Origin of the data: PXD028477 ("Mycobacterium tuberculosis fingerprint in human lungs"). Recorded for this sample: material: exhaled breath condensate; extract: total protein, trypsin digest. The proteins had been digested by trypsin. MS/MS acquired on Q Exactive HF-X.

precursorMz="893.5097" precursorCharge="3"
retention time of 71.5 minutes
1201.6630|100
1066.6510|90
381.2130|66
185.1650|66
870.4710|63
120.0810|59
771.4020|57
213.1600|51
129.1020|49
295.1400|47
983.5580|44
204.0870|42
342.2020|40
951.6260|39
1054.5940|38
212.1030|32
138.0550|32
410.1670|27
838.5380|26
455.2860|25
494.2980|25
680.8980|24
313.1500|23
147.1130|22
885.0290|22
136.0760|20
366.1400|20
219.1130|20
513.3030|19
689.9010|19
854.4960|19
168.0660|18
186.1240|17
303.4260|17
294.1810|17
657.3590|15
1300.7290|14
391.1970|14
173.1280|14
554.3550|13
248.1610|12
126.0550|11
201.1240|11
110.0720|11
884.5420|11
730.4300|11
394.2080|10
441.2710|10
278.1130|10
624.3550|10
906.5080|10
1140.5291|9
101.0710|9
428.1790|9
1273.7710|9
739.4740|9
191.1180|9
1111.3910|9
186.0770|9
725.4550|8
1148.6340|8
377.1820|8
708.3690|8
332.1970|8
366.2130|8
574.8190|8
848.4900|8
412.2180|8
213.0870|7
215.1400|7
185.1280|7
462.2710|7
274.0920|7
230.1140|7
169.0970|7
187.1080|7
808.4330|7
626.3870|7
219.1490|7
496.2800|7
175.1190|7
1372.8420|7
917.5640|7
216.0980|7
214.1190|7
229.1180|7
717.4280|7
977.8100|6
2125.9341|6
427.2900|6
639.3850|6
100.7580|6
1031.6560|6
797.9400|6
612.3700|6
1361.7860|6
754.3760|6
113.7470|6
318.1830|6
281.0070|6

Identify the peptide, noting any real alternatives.
IVELVK(cam)VLDPNTVFALVNYISFK
Estimated confidence: 0.90

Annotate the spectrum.
120.0810: F immonium
129.1020: y1-H2O
136.0760: Y immonium
147.1130: y1
173.1280: int. TV-CO
185.1280: int. AL
185.1650: a2
186.1240: int. VN-CO
191.1180: int. FA-CO
201.1240: int. TV
212.1030: int. PN
213.0870: int. DP
213.1600: b2
214.1190: int. VN
216.0980: int. NT
219.1130: int. FA
229.1180: int. VE
278.1130: int. NY
294.1810: y2
295.1400: int. PNT-H2O
313.1500: int. PNT
318.1830: int. VFA
332.1970: int. FAL
342.2020: b3
377.1820: int. VNY
381.2130: y3
391.1970: int. NYI
412.2180: int. PNTV
427.2900: a4
428.1790: int. DPNT
441.2710: int. VELV
455.2860: b4
494.2980: y4
513.3030: int. K(cam)VLD
554.3550: b5
657.3590: y5
680.8980: b12-H2O++
689.9010: b12++
730.4300: b13-H2O++
739.4740: b6
754.3760: y6-NH3
771.4020: y6
797.9400: y14-H2O++
838.5380: b7
848.4900: b15++
870.4710: y7
951.6260: b8
983.5580: y8
1054.5940: y9
1066.6510: b9
1201.6630: y10
1300.7290: y11

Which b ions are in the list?
b2, b3, b4, b5, b6, b7, b8, b9, b12 and b15.